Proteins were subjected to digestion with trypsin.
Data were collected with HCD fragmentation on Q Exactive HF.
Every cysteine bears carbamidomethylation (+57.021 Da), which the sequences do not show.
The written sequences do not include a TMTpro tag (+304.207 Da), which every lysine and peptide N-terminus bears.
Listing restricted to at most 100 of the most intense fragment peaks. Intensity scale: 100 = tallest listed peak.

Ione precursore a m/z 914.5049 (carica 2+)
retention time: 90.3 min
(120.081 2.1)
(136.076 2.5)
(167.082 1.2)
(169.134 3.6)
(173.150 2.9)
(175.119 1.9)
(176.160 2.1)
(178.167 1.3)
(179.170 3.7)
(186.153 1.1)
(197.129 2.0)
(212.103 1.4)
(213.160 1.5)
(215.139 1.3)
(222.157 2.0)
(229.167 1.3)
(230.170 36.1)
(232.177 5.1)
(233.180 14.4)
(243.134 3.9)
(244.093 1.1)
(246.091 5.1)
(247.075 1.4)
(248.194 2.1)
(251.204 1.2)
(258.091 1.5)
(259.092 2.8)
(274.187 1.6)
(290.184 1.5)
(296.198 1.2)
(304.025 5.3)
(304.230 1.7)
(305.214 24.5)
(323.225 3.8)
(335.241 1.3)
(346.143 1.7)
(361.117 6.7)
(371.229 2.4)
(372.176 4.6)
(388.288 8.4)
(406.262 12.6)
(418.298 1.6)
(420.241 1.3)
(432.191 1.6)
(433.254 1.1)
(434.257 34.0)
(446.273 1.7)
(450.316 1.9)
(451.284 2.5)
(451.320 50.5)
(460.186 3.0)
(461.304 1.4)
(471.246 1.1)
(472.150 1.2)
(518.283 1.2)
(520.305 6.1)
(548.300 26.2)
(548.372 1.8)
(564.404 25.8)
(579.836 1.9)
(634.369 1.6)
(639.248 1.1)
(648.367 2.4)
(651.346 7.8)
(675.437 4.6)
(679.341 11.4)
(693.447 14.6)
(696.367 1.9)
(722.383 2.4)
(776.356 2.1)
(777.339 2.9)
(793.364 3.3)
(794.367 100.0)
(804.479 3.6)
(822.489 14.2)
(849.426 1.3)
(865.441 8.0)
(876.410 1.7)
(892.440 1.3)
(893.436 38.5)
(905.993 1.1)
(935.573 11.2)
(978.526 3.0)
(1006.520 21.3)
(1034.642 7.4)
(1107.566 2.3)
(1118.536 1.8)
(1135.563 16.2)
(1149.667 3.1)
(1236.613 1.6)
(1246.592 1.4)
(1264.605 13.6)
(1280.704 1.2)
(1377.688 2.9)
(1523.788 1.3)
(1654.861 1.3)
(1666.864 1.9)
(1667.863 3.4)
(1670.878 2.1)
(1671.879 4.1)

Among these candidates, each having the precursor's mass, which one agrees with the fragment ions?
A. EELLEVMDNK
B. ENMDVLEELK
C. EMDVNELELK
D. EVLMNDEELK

Best fit: B
How many b and y ions does each candidate match? 3 for A, 17 for B, 9 for C and 9 for D.

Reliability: 0.99
Peak identities:
213.160: int. VL
215.139: int. LE-CO
243.134: int. LE
246.091: int. NM
247.075: int. MD
259.092: int. EE
305.214: intact tag
346.143: int. MDV
361.117: int. NMD
372.176: int. LEE
406.262: a1
434.257: b1
451.320: y1
460.186: int. NMDV
471.246: int. VLEE
520.305: a2
548.300: b2
564.404: y2
651.346: a3
675.437: y3-H2O
679.341: b3
693.447: y3
776.356: b4-H2O
777.339: b4-NH3
794.367: b4
804.479: y4-H2O
822.489: y4
865.441: a5
876.410: b5-NH3
893.436: b5
905.993: parent-NH3++
935.573: y5
978.526: a6
1006.520: b6
1034.642: y6
1107.566: a7
1118.536: b7-NH3
1135.563: b7
1149.667: y7
1236.613: a8
1246.592: b8-H2O
1264.605: b8
1280.704: y8
1377.688: b9